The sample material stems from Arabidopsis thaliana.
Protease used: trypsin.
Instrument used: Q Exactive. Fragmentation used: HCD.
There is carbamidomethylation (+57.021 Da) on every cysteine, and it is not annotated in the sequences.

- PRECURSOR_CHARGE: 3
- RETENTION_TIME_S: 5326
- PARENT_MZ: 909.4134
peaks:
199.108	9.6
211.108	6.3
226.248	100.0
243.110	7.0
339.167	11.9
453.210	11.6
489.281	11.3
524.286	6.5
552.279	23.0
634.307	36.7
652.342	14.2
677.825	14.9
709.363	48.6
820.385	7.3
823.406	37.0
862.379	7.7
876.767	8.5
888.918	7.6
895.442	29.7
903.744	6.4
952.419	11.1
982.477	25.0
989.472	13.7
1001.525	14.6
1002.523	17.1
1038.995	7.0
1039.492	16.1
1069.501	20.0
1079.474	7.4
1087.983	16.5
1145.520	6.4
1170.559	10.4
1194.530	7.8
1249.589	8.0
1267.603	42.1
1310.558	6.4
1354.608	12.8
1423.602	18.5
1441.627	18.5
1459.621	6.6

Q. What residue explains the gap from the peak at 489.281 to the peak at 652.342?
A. Observed difference: 163.061. Matching residue: tyrosine (Y). Residue mass: 163.063.

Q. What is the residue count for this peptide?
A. The peptide is 24 residues long.

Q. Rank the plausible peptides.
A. (pyro)-QVQNVDRPS(ph)PTSSPTSSWGYNSLR - 0.98

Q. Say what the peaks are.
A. 199.108 internal-PT, 211.108 b2, 243.110 internal-QN, 339.167 b3, 453.210 b4, 489.281 y4, 524.286 a5, 552.279 b5, 634.307 y11++, 652.342 y5, 677.825 y12++, 709.363 y6, 820.385 y15++, 823.406 b7, 895.442 y7, 903.744 prec-NH3+++, 952.419 y17++, 982.477 y8, 989.472 b9-H3PO4, 1038.995 y19-H3PO4++, 1039.492 y19-H3PO4++ M+1, 1069.501 y9, 1079.474 y19-NH3++, 1087.983 y19++, 1170.559 y10, 1194.530 y21++, 1249.589 y11-H2O, 1267.603 y11, 1441.627 b13-H2O, 1459.621 b13

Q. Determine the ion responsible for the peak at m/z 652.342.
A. At m/z 652.342: y5, corresponding to the last 5 residues (YNSLR), charge 1+.

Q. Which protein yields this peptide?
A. Ferric reduction oxidase 2 (FRO2, P92949), residues 631 to 654; the same sequence is also encoded elsewhere (other genes: 2).